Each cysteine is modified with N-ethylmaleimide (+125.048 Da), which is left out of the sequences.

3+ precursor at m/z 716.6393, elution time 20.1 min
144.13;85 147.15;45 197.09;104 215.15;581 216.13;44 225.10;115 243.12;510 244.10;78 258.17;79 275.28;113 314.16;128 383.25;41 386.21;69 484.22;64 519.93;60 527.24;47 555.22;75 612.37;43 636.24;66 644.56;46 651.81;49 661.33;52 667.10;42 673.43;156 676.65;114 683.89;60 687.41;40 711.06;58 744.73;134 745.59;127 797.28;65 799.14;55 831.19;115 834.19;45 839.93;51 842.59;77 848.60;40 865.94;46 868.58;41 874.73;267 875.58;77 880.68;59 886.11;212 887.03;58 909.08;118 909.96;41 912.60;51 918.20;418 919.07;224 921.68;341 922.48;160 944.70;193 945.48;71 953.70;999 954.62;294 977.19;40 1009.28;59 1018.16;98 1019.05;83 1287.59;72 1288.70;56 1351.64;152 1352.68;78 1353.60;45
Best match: (+42.01)-AEASSGDHPTDTEM(+15.99)KEEQK (confidence 80%); alternatively another sequence or form (confidence 20%)
Measured neutral mass: 2146.896 Da
Marked peaks:
144.13;85 [unknown] 147.15;45 [y1] 197.09;104 [unknown] 215.15;581 [a2] 216.13;44 [unknown] 225.10;115 [b2-H2O] 243.12;510 [b2] 244.10;78 [unknown] 258.17;79 [unknown] 275.28;113 [y2] 314.16;128 [b3] 383.25;41 [b4-H2O] 386.21;69 [y3-H2O] 484.22;64 [unknown] 519.93;60 [y8++] 527.24;47 [b6-H2O] 555.22;75 [unknown] 612.37;43 [unknown] 636.24;66 [unknown] 644.56;46 [unknown] 651.81;49 [unknown] 661.33;52 [y5] 667.10;42 [unknown] 673.43;156 [unknown] 676.65;114 [y11++] 683.89;60 [unknown] 687.41;40 [unknown] 711.06;58 [unknown] 744.73;134 [y12++ or b14++] 745.59;127 [unknown] 797.28;65 [b8] 799.14;55 [unknown] 831.19;115 [y14++] 834.19;45 [unknown] 839.93;51 [unknown] 842.59;77 [unknown] 848.60;40 [unknown] 865.94;46 [unknown] 868.58;41 [unknown] 874.73;267 [y15++] 875.58;77 [unknown] 880.68;59 [unknown] 886.11;212 [unknown] 887.03;58 [unknown] 909.08;118 [y16-H2O++] 909.96;41 [unknown] 912.60;51 [unknown] 918.20;418 [y16++] 919.07;224 [unknown] 921.68;341 [unknown] 922.48;160 [unknown] 944.70;193 [y17-H2O++] 945.48;71 [unknown] 953.70;999 [y17++] 954.62;294 [unknown] 977.19;40 [unknown] 1009.28;59 [unknown] 1018.16;98 [y18++] 1019.05;83 [unknown] 1287.59;72 [unknown] 1288.70;56 [unknown] 1351.64;152 [y11] 1352.68;78 [y11 iso1] 1353.60;45 [unknown]

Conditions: Organisms in this study: Homo sapiens and Mus musculus. Sample conditions: extract: in-gel tryptic digest. The proteins had been digested by trypsin. MS instrument: Orbitrap Fusion Lumos | fragmentation: HCD. The fragment scans are low resolution (about ±0.5 m/z).